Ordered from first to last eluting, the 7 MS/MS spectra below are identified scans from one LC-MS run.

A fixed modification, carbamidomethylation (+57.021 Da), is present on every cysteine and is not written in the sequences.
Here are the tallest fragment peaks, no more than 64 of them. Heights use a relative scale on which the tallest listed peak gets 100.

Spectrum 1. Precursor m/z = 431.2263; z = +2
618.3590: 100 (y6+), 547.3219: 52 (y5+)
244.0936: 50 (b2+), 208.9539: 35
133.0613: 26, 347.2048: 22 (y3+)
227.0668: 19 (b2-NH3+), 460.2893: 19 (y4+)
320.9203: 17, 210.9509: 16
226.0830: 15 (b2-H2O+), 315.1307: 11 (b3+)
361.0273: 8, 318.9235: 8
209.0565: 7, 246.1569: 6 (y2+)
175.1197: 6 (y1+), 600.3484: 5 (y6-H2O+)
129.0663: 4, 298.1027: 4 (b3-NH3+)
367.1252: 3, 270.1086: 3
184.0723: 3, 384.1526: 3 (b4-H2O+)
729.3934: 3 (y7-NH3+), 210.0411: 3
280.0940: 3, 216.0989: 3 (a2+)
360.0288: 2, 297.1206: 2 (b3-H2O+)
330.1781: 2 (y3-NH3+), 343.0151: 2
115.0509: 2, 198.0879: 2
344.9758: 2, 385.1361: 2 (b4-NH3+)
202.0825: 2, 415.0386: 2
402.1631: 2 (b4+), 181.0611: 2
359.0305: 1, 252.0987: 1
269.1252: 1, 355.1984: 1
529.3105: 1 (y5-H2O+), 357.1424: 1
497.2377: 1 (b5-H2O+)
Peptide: DQASITAR
Confidence: very strong
Protein: Diablo IAP-binding mitochondrial protein (DIABLO, Q9NR28)

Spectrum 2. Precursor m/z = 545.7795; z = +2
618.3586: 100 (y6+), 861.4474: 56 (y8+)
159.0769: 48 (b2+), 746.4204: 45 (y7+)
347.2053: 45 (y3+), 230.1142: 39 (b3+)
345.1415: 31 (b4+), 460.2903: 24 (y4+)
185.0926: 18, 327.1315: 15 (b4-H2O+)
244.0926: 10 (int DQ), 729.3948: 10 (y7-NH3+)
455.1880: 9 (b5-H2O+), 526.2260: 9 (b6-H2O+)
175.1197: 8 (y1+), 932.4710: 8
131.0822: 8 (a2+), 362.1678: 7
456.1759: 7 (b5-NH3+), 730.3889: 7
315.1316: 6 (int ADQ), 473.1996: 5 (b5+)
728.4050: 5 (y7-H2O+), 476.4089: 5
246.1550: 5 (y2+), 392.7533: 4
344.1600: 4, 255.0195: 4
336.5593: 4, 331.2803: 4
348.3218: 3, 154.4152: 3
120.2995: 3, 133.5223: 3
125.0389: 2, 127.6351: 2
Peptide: TGADQASITAR
Confidence: very strong
Protein: Diablo IAP-binding mitochondrial protein (DIABLO, Q9NR28)

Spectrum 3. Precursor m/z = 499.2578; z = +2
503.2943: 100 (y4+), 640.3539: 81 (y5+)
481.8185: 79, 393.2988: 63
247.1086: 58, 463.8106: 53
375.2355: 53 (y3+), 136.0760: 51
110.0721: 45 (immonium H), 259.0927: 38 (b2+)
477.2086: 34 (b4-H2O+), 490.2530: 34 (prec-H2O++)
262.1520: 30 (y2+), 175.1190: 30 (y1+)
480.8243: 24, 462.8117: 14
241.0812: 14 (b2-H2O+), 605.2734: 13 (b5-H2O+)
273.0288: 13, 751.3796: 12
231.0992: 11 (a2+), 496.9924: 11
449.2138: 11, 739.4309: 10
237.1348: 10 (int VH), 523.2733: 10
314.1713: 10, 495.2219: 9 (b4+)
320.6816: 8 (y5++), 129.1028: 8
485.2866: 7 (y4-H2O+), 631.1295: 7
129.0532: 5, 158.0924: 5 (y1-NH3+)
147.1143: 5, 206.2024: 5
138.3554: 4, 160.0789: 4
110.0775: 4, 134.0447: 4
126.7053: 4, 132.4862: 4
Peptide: EEVHQLSR
Confidence: very strong
Protein: Diablo IAP-binding mitochondrial protein (DIABLO, Q9NR28)

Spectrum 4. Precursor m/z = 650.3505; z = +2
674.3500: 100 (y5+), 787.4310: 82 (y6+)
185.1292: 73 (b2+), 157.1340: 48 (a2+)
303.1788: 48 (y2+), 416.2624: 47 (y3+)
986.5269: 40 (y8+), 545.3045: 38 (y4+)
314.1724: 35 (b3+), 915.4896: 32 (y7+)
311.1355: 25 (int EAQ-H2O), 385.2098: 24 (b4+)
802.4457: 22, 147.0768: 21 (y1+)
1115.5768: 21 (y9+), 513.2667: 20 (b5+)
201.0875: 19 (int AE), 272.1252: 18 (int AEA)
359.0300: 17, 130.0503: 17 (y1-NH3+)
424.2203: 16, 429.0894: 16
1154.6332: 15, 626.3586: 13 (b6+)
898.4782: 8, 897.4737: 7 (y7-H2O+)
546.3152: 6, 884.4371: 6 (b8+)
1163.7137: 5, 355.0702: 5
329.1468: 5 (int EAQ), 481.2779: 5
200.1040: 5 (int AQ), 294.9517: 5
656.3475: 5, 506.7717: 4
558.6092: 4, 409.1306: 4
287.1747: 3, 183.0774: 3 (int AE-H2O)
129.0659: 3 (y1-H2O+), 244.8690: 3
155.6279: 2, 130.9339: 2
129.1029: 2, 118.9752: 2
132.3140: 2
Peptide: LAEAQIEELRQ
Confidence: very strong
Protein: Diablo IAP-binding mitochondrial protein (DIABLO, Q9NR28)

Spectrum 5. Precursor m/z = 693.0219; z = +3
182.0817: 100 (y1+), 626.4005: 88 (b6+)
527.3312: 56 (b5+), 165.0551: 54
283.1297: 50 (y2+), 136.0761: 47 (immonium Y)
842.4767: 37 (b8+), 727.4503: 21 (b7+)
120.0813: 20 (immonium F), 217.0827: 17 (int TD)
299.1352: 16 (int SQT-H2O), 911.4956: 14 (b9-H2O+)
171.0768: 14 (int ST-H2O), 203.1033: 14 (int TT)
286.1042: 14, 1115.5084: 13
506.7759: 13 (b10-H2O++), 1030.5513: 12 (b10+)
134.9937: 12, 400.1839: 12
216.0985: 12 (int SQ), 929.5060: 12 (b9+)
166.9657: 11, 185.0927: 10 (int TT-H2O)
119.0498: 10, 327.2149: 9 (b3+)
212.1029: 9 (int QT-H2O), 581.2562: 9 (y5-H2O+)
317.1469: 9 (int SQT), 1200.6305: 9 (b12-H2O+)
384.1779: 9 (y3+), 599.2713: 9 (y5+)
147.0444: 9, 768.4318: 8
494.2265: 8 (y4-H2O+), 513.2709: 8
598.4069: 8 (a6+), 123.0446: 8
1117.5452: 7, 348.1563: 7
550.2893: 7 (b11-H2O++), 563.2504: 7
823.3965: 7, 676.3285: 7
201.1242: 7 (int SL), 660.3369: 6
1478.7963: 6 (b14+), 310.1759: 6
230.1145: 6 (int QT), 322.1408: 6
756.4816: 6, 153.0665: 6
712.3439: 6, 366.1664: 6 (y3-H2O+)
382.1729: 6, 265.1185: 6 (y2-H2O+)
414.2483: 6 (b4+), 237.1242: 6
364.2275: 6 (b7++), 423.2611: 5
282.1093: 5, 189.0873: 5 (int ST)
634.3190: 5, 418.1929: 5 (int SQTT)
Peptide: RAVSLVTDSTSTFLSQTTY
Confidence: very strong
Protein: Diablo IAP-binding mitochondrial protein (DIABLO, Q9NR28)

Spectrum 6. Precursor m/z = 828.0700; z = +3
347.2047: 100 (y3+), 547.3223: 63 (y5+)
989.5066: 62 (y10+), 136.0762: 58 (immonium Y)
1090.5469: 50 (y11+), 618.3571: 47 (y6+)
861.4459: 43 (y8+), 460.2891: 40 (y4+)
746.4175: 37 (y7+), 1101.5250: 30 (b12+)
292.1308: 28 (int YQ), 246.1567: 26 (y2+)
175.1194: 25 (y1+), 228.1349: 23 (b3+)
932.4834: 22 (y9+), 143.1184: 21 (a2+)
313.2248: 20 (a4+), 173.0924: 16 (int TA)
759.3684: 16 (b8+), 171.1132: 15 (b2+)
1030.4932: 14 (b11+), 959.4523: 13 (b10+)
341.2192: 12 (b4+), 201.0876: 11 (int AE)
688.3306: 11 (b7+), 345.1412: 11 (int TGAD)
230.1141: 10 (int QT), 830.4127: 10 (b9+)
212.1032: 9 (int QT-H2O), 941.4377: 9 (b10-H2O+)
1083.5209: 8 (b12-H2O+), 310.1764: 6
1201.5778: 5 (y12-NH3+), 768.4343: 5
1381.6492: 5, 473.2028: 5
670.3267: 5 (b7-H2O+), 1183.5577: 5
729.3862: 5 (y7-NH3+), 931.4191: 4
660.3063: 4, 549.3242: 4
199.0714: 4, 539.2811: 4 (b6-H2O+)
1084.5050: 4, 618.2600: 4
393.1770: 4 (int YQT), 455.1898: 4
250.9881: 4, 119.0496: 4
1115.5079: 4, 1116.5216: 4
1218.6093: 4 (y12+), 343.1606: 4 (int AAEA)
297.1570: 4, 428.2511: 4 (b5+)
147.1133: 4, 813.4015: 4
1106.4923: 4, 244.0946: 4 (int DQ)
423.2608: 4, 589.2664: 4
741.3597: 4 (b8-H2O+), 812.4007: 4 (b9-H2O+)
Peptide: AVGLSEMAAEAAYQTGADQASITAR
Confidence: very strong
Protein: Diablo IAP-binding mitochondrial protein (DIABLO, Q9NR28)

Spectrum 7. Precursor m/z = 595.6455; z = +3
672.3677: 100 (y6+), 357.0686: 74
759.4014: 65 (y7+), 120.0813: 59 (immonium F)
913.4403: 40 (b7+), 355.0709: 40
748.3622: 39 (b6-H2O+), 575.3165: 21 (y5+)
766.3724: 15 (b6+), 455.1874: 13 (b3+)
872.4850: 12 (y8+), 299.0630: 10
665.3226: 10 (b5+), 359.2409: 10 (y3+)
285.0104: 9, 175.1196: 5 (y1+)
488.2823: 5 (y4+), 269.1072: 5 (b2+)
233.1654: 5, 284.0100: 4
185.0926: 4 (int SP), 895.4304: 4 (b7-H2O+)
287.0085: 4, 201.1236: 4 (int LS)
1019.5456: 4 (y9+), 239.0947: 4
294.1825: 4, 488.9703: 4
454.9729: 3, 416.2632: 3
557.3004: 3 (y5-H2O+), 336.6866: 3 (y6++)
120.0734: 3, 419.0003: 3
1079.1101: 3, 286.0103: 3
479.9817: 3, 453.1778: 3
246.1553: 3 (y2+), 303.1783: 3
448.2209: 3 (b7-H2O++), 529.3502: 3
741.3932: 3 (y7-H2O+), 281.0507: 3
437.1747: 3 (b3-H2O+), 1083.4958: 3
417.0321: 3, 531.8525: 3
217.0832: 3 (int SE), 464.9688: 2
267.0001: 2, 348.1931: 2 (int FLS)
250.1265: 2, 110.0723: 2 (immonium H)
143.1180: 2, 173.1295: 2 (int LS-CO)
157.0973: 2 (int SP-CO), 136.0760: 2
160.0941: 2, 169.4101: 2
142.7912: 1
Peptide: HMWPLTFLSPSELAR
Confidence: very strong
Protein: Baculoviral IAP repeat-containing protein 2 (BIRC2, Q13490)

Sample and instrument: The sample was taken from Homo sapiens. Fragmentation technique: HCD.